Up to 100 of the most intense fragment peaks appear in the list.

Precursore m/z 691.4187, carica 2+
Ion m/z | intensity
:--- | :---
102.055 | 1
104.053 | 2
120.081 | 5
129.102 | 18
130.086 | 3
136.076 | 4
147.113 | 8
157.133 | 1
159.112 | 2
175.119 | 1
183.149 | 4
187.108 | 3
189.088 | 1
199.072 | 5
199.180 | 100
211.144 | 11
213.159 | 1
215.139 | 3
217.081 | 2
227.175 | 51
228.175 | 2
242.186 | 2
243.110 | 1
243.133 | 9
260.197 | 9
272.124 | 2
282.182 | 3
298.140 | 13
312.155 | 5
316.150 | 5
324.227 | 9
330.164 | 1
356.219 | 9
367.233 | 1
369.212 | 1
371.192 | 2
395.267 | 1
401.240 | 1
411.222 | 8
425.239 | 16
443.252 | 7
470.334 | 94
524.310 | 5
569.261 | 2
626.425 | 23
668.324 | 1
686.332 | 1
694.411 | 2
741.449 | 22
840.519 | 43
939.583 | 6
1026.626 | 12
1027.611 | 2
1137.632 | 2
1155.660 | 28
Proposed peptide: IIESVVDGVPLIK
Probability: 0.99
Elemental formula: C64H112N14O19; Calculated mass: 1380.8228 Da; Bonds covered: 9 of 12; Source protein: DUF354 domain-containing protein (NVIE_007600, A0A060HE89); Taxon: Nitrososphaera viennensis; Stretches of unproven order: G8-V9, P10-L11
Peak annotations:
m/z 102.055: imm E
m/z 129.102: y1-H2O+
m/z 130.086: y1-NH3+
m/z 147.113: y1+
m/z 159.112: int SV-CO
m/z 183.149: int PL-CO
m/z 187.108: int SV
m/z 189.088: int ES-CO
m/z 199.072: int ES-H2O
m/z 199.180: a2+
m/z 211.144: int PL
m/z 215.139: int IE-CO
m/z 217.081: int ES
m/z 227.175: b2+
m/z 242.186: y2-H2O+
m/z 243.133: int IE
m/z 260.197: y2+
m/z 272.124: int VDG
m/z 298.140: int ESV-H2O
m/z 312.155: int IES-H2O
m/z 316.150: int ESV
m/z 324.227: int PLI
m/z 330.164: int IES
m/z 356.219: b3+
m/z 367.233: int GVPL
m/z 371.192: int VVDG
m/z 425.239: b4-H2O+
m/z 443.252: b4+
m/z 470.334: y4+
m/z 524.310: b5-H2O+
m/z 626.425: y6+
m/z 741.449: y7+
m/z 840.519: y8+
m/z 939.583: y9+
m/z 1026.626: y10+
m/z 1155.660: y11+

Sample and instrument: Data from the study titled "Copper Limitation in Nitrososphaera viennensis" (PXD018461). Species sampled: Nitrososphaera viennensis EN76. Conditions of this sample: strain: EN76; material: cells; treatment: copper limitation (TETA chelator); time: 13 days; extract: TRIzol protein extract. Protease: trypsin. Mass spectrometer: Q Exactive Plus. These are deconvoluted peaks, so an ion of higher charge, the precursor included, can appear at its 1+ m/z.